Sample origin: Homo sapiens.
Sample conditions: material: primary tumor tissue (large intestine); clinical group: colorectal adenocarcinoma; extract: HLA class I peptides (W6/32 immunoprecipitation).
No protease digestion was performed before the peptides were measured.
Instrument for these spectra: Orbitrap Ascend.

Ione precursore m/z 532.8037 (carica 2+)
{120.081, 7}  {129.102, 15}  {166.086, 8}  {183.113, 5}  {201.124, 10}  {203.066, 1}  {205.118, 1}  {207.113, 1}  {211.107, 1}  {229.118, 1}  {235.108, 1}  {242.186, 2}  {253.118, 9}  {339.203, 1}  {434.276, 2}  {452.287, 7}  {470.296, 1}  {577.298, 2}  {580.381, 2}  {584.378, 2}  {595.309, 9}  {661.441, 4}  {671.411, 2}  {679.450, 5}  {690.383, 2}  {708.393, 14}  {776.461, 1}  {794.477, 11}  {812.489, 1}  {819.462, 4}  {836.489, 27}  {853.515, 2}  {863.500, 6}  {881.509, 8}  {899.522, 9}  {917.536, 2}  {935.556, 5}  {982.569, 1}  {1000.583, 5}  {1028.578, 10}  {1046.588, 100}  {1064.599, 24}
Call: EVKLKVDSF
P(correct): 99%
Modified residues: none; Calculated mass: 1063.5914 Da; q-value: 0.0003; Residues the ladder does not order: K5-D7
Peak labels:
immonium F: 120.081
y1: 166.086
a2: 201.124
internal-DS: 203.066
b2-H2O: 211.107
b2: 229.118
y2-H2O: 235.108
internal-KL: 242.186
y2: 253.118
b3-H2O: 339.203
b4-H2O: 452.287
b4: 470.296
y5-H2O: 577.298
b5-H2O: 580.381
y5: 595.309
b6-H2O: 679.450
y6-H2O: 690.383
y6: 708.393
b7-H2O: 794.477
b7: 812.489
y7-NH3: 819.462
y7: 836.489
b8-H2O: 881.509
b8: 899.522
y8: 935.556
prec: 1064.599